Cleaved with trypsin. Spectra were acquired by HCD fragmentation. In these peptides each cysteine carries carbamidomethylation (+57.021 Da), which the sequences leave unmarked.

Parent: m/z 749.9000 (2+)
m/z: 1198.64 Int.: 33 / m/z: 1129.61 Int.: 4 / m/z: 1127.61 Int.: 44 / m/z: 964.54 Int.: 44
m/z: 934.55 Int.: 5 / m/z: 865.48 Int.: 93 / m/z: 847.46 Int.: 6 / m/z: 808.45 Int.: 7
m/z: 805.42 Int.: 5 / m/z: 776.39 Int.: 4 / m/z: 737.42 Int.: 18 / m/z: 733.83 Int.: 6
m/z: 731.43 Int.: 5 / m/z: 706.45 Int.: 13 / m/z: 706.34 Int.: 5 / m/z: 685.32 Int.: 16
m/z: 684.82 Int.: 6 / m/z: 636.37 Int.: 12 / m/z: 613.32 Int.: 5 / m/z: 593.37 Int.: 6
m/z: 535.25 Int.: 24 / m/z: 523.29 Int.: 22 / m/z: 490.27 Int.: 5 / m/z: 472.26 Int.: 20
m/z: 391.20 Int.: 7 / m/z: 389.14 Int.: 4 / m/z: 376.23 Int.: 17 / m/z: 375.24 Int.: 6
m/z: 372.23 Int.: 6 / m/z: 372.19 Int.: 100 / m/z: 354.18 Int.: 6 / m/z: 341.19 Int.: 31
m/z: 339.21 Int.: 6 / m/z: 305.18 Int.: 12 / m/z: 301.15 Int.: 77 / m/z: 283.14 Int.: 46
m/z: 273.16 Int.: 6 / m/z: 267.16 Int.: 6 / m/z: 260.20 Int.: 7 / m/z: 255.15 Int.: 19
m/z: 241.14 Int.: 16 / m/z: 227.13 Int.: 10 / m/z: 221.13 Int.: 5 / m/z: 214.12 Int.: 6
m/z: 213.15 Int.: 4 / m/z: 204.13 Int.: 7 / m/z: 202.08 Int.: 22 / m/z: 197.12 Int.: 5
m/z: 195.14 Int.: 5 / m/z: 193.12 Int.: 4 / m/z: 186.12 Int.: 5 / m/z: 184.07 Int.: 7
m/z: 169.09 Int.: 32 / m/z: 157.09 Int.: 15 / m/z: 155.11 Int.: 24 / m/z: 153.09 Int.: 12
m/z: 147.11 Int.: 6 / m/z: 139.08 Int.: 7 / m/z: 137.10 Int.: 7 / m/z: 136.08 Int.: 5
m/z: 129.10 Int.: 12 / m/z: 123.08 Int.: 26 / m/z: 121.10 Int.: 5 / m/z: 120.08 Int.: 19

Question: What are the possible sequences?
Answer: [+43.0058]-GTVAYVGATLFATGK (high, 99%)

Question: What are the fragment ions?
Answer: 120.08 = imm. F | 129.10 = y1-H2O | 136.08 = imm. Y | 147.11 = y1 | 184.07 = b2-H2O | 186.12 = y2-H2O | 202.08 = b2 | 204.13 = y2 | 273.16 = a3 | 283.14 = b3-H2O | 301.15 = b3 | 305.18 = y3 | 354.18 = b4-H2O | 372.19 = b4 | 391.20 = internal AYVG | 523.29 = y5 | 535.25 = b5 | 636.37 = y6 | 737.42 = y7 | 808.45 = y8 | 847.46 = y9-H2O | 865.48 = y9 | 964.54 = y10 | 1127.61 = y11 | 1198.64 = y12

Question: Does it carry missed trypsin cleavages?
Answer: No site was missed.